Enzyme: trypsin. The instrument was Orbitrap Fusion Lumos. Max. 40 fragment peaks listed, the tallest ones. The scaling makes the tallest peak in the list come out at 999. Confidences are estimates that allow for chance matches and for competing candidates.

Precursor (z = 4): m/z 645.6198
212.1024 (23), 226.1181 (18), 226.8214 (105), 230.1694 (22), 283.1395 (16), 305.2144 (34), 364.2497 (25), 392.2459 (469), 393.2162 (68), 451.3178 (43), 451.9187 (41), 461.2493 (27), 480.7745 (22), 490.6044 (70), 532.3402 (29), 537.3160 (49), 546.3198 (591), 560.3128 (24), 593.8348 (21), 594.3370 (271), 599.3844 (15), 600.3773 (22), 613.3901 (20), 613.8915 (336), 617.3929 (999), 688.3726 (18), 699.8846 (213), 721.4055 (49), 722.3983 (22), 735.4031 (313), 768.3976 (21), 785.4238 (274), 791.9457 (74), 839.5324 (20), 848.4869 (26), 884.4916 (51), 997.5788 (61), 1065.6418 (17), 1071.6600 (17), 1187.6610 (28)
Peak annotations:
| m/z | ion |
|---|---|
| 560.31 | y5 |
| 688.37 | y6 |
| 785.42 | y7 |
| 393.22 | y7++ |
| 884.49 | y8 |
| 997.58 | y9 |
| 480.77 | b6++ |
| 537.32 | b7++ |
| 1187.66 | b8 |
| 594.34 | b8++ |
| 699.88 | b10++ |
| 735.40 | b11++ |
| 791.95 | b12++ |
| 848.49 | b13++ |
| 768.40 | y7-NH3 |
| 283.14 | internal PNA |
| 305.21 | tag ion |
Candidates:
- [+304.2071]-ARLEEGLNPNAILVPQQGVTR | 99%
PTMs: a TMTpro tag on the N-terminus; Theoretical neutral mass: 2578.4516 Da; Mass error: -0.6 ppm; Intensity explained: 34%; Bonds covered: 10 of 20; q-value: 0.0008; Observed mass: 2578.450 Da; Order not shown by the fragments: A1-G6, P9-N10, Q17-R21